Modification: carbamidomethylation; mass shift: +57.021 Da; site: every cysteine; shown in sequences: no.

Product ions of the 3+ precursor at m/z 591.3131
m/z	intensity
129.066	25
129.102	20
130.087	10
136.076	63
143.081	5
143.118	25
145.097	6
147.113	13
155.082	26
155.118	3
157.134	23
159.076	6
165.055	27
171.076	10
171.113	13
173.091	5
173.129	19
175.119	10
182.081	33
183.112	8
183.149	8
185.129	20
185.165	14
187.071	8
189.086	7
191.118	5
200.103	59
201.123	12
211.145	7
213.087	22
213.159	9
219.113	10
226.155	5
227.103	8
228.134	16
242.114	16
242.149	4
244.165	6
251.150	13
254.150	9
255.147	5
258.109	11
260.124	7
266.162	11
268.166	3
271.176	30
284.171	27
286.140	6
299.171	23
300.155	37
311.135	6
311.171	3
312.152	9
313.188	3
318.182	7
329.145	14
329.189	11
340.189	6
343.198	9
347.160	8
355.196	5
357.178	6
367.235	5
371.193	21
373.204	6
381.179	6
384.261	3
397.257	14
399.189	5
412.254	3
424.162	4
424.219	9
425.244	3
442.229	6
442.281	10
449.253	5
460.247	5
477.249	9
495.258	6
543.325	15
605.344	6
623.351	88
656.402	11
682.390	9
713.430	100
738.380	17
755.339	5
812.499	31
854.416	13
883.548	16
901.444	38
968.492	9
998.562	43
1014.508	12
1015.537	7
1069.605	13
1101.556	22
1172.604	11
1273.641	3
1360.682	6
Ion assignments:
147.11: y1
284.17: y2
397.26: y3
623.35: y5
738.38: y6
901.44: y7
1101.56: y9
1172.60: y10
1273.64: y11
1360.68: y12
129.07: b2
200.10: b3
299.17: b4
412.25: b5
129.10: y1-H2O
130.09: y1-NH3
266.16: y2-H2O
605.34: y5-H2O
271.18: a4
384.26: a5
228.13: internal GAV
242.11: internal STA-H2O
260.12: internal STA
340.19: internal PEL
136.08: imm Y
Peptide call: AGAVISTASIYDPELHK [99%]
PTMs: none
Chemical formula: C79H126N20O26
Intensity explained: 37%
Backbone bonds with an ion: 13 of 16
From protein: Amine oxidase (LOC100819571, I1J635)
Measured neutral mass: 1770.917 Da
Order not fixed by the main ion series: A1-G2, S9-I10, P13-E14
Likely co-fragmented peptide: LADAVGLTLGPR (2+, m/z 591.85): y1 175.12, b2 185.13, b3 300.16, b4 371.19, y5 543.33, y7 713.43, y8 812.50, y10 998.56, y11 1069.61

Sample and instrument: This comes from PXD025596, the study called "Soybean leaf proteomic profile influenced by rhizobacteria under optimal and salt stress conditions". Source organism: Glycine max. The sample: material: leaf; setting: growth chamber, vermiculite; time: 28 days after planting. Protease for the digest: trypsin. The peptides were measured on Q Exactive HF.